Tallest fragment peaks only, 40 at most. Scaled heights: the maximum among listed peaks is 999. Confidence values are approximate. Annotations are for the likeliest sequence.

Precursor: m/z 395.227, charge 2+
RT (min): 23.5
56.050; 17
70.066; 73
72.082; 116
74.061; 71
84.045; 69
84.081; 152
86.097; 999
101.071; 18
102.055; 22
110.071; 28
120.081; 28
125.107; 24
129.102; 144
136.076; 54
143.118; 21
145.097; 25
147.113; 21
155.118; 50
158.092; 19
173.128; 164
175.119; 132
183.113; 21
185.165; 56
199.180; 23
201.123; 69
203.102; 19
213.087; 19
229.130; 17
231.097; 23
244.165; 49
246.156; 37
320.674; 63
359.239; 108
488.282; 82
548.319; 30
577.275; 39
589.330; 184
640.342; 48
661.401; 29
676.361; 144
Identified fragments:
175.12 y1 +R
246.16 y2 +A
359.24 y3 +L
488.28 y4 +E
589.33 y5 +T
676.36 y6 +S
201.12 b2 +LS
158.09 y1-NH3
229.13 y2-NH3
183.11 b2-H2O
173.13 a2
203.10 int(TE-CO)
213.09 int(TE-H2O)
231.10 int(TE)
74.06 imm. T
84.05 imm. E-H2O
86.10 imm. L/I
102.06 imm. E
Candidates, best first:
1. LSTELAR	high, 99%
Modified residues: none | Molecular formula: C33H60N10O12 | Calculated monoisotopic mass: 788.4392 Da | Neutral mass: 788.439 Da

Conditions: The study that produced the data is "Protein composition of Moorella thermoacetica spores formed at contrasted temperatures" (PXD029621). Species: Moorella thermoacetica ATCC 39073. Recorded for this sample: strain: ATCC 39073; material: spores; treatment: sporulation at 55 °C; medium: meat liver agar; extract: total spore protein extract. Digestion protease: trypsin. Acquired on Exactive Plus with HCD.